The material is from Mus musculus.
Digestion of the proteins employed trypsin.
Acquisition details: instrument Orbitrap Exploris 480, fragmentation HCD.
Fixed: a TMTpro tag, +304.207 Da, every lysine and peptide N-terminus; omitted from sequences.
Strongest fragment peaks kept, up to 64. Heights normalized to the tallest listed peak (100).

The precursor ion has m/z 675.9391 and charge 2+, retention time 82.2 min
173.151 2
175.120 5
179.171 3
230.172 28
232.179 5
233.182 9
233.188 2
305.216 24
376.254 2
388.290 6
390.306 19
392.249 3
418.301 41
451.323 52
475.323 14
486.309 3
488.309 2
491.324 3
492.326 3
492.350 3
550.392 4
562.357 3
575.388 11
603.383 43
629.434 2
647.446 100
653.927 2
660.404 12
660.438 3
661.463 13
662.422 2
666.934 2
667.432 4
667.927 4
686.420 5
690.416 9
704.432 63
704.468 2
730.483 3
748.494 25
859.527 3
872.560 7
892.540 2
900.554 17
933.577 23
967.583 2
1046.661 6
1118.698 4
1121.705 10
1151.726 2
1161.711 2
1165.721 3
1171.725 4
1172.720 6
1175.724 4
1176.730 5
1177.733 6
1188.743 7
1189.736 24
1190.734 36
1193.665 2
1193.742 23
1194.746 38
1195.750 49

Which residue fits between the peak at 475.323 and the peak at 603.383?
Between the peaks lies a gap of 128.060, matching glutamine (Q), for which the residue mass is 128.059.

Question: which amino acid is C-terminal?
K = lysine.

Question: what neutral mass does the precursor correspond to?
In daltons, 1349.864, from (m/z − 1.00728) × 2.

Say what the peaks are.
| m/z | ion |
|---|---|
| 305.216 | intact tag |
| 390.306 | a(1) |
| 418.301 | b(1) |
| 451.323 | y(1) |
| 475.323 | b(2) |
| 550.392 | y(2) |
| 575.388 | a(3) |
| 603.383 | b(3) |
| 629.434 | y(3)-H2O |
| 647.446 | y(3) |
| 666.934 | parent-H2O^2+ |
| 667.432 | parent-NH3^2+ |
| 686.420 | b(4)-H2O |
| 704.432 | b(4) |
| 730.483 | y(4)-H2O |
| 748.494 | y(4) |
| 859.527 | y(5)-NH3 |
| 872.560 | a(6) |
| 900.554 | b(6) |
| 933.577 | y(6) |

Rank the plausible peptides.
LGQTPVK
Chance of being right: 0.99
Other possibilities: none in contention